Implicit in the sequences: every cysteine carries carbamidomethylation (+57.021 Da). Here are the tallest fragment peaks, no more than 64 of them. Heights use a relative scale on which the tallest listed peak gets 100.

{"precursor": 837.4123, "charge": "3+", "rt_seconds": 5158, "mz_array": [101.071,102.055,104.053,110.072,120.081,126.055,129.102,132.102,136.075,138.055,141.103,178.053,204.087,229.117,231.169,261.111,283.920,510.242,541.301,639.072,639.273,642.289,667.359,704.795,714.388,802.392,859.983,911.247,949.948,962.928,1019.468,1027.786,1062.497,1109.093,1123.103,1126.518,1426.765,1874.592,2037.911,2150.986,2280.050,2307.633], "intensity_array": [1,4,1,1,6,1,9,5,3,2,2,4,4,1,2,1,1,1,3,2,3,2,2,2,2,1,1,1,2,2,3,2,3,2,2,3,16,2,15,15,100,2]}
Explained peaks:
y_1 +L: 132.102
y_2 +V: 231.169
b_9: 1019.468
b_9^2+: 510.242
b_11^2+ +EE: 639.273
b_12^2+ +M: 704.795
b_16^2+: 962.928
b_17 +I: 2037.911
b_18 +I: 2150.986
b_19 +E: 2280.050
a_2: 141.103
internal-EV: 229.117
imm(E): 102.055
imm(M): 104.053
imm(H): 110.072
Interpretation: APVDNRDHNEEMVTRCIIEVL
How sure: 0.90
PTMs: only the fixed ones | Monoisotopic mass: 2509.2053 Da | Precursor error: +3.9 ppm

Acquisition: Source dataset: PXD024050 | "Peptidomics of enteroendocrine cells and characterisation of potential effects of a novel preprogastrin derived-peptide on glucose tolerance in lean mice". The sample derives from Mus musculus. Keep in mind that nobody digested this sample with a protease before measuring it. Acquisition instrument: Q Exactive.